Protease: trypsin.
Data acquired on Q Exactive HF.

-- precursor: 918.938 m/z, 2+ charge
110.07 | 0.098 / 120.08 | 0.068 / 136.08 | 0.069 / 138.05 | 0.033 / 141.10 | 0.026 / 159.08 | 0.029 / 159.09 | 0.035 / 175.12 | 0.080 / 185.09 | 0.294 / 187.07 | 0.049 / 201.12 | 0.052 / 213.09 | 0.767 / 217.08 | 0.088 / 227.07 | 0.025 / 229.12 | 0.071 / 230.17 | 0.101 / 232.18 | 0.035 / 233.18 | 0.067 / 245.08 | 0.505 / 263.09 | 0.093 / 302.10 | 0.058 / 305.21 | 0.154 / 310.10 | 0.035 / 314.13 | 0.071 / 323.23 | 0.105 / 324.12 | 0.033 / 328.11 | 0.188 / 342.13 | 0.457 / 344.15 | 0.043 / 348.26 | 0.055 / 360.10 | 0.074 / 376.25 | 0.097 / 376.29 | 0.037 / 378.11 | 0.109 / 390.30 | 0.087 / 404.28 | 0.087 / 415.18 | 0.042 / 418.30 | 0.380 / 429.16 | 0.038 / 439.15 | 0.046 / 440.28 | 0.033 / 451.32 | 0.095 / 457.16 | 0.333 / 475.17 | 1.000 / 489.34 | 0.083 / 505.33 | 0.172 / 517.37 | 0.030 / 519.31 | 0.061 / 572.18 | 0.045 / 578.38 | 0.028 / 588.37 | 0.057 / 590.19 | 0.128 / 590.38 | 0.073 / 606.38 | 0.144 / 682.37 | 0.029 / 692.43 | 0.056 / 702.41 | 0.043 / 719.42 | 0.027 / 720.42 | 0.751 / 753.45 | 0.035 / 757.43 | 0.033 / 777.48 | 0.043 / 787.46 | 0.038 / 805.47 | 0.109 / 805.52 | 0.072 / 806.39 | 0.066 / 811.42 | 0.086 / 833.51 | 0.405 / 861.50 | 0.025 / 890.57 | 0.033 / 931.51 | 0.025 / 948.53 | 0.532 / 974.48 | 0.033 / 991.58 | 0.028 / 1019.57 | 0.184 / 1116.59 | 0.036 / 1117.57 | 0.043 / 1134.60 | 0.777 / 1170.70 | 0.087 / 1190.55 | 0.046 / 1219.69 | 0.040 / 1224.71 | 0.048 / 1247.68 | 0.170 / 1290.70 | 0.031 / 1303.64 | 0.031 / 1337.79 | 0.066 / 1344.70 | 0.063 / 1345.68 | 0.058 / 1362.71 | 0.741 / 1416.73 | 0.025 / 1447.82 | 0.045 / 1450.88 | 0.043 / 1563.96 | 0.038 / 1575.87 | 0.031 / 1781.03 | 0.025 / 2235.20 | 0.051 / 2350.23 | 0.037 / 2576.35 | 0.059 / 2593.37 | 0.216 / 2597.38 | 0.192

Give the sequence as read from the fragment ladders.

Precursor record: m/z 918.938 | charge 2+ | neutral mass 1835.861 Da.

y-ion ladder, read starting at the C-terminus, from H2O plus a proton (19.018):
y2 263.09: +244.07 = possibly D + E, or M(+15.99) + P (order not shown)
y3 378.11: +115.02 = D
y4 475.17: +97.06 = P
y5 590.19: +115.02 = D
The whole peptide (MH+) lies 1246.68 above the last y ion, matching a gap (residues unknown)

b series, reading in from the N-terminus, initial value a proton (1.007):
b1 418.30: +417.29 = L/I with the terminal +304.21
b2 505.33: +87.03 = S
b3 606.38: +101.05 = T
b4 720.42: +114.04 = N
b5 833.51: +113.09 = L/I
b6 948.53: +115.02 = D
b7 1019.57: +71.04 = A
b8 1134.60: +115.03 = D
b9 1247.68: +113.08 = L/I
b10 1362.71: +115.03 = D

Partial sequence: (+304.21)-LSTNLDADLDPD(244.07 Da). L stands for leucine or isoleucine, which have the same mass.

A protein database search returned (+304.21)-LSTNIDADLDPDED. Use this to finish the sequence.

ED accounts for the 244.07 gap (calc. 244.070).
Calculated mass 1835.860 Da; observed 1835.861 Da.

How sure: 99%
Marked peaks: 159.08 internal-DA-CO | 185.09 internal-DP-CO | 187.07 internal-DA | 201.12 internal-ID-CO | 213.09 internal-DP | 229.12 internal-ID | 245.08 y2-H2O | 263.09 y2 | 302.10 internal-DAD | 305.21 intact tag | 324.12 internal-PDE-H2O | 328.11 internal-DPD | 342.13 internal-PDE | 344.15 internal-DLD | 360.10 y3-H2O | 378.11 y3 | 390.30 a1 | 415.18 internal-IDAD | 418.30 b1 | 457.16 y4-H2O | 475.17 y4 | 505.33 b2 | 572.18 y5-H2O | 578.38 a3 | 588.37 b3-H2O | 590.19 y5 | 606.38 b3 | 692.43 a4 | 702.41 b4-H2O | 720.42 b4 | 805.52 a5 | 833.51 b5 | 931.51 b6-NH3 | 948.53 b6 | 991.58 a7 | 1019.57 b7 | 1116.59 b8-H2O | 1117.57 b8-NH3 | 1134.60 b8 | 1219.69 a9 | 1247.68 b9 | 1344.70 b10-H2O | 1345.68 b10-NH3 | 1362.71 b10